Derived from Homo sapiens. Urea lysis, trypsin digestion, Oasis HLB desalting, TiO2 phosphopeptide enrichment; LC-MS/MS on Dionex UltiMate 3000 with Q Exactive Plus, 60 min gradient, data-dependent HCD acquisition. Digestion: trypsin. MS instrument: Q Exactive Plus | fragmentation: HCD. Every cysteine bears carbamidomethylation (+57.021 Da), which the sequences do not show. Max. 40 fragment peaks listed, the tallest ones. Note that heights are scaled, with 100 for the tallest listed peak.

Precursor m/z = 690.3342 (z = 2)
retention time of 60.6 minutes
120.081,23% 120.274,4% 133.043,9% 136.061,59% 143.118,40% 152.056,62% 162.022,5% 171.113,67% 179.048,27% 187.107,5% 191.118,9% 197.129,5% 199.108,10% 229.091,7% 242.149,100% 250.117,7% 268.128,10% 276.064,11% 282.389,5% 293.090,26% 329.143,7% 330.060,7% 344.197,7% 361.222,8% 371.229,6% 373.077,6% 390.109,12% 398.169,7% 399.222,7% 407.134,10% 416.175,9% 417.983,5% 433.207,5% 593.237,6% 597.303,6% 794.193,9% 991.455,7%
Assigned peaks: 120.08 (F immonium), 133.04 (C(cam) immonium), 143.12 (a2), 171.11 (b2), 179.05 (y1), 187.11 (int. SV), 199.11 (int. PT), 229.09 (int. NN), 242.15 (b3), 276.06 (y2-NH3), 293.09 (y2), 390.11 (y3-NH3), 399.22 (int. PTSI), 407.13 (y3), 433.21 (int. FPTS), 593.24 (y5), 991.46 (y9)
Best match: GIAFPTSISVNNC (high)
Formula: C59H94N16O20S
Source protein: Proliferation-associated protein 2G4 (PA2G4, Q9UQ80)
Organism: Homo sapiens
Cleavage: one end was not made by the enzyme
Order not fixed by the main ion series: G1-I2, P5-I8, S9-V10